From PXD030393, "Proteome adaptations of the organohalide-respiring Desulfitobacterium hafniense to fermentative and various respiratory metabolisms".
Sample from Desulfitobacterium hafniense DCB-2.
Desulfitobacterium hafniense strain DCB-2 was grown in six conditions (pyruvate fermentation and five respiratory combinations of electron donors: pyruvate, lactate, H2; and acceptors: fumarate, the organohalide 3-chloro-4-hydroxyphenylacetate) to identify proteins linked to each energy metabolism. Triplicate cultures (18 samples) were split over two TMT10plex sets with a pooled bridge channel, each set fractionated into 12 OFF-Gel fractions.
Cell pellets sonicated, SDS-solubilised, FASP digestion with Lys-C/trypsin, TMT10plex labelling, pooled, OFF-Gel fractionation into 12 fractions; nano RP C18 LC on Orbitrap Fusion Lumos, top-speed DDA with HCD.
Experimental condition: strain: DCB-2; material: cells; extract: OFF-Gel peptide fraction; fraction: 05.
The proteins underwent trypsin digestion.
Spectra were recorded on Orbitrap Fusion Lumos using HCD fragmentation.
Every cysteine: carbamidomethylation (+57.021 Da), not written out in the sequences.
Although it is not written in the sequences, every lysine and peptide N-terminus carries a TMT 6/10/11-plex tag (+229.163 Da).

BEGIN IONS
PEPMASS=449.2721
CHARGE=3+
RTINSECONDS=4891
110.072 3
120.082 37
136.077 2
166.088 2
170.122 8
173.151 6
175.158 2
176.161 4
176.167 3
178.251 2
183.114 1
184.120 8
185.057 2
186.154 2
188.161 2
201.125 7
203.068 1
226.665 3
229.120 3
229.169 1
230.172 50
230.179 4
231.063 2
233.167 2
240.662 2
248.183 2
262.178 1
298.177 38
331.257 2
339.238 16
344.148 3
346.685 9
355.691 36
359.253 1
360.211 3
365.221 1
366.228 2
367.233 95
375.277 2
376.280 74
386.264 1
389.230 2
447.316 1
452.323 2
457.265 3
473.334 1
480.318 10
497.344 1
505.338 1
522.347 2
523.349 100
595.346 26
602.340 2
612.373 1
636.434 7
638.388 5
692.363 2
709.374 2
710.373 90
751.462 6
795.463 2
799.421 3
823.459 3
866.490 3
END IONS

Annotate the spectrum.
110.072 H immonium
120.082 F immonium
184.120 b1^2
201.125 internal ID-CO
203.068 internal DD-CO
229.120 internal ID
230.172 tag ion
231.063 internal DD
240.662 b2^2
262.178 y2^2
298.177 b3^2
339.238 a1
344.148 internal IDD
346.685 b4-H2O^2
355.691 b4^2
359.253 y1-NH3
367.233 b1
376.280 y1
452.323 a2
480.318 b2
505.338 y2-H2O
523.349 y2
595.346 b3
636.434 y3
692.363 b4-H2O
710.373 b4
751.462 y4
795.463 a5
823.459 b5
866.490 y5

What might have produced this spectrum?
HIDDIFK (very high)

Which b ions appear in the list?
b1, b2, b3, b4 and b5.

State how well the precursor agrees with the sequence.
m/z calculated: 449.2675. Resulting error: +10.2 ppm.

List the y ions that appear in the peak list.
y1, y2, y3, y4 and y5.

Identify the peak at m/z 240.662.
What appears at m/z 240.662 is b2^2, namely the first 2 residues (HI), charge 2+.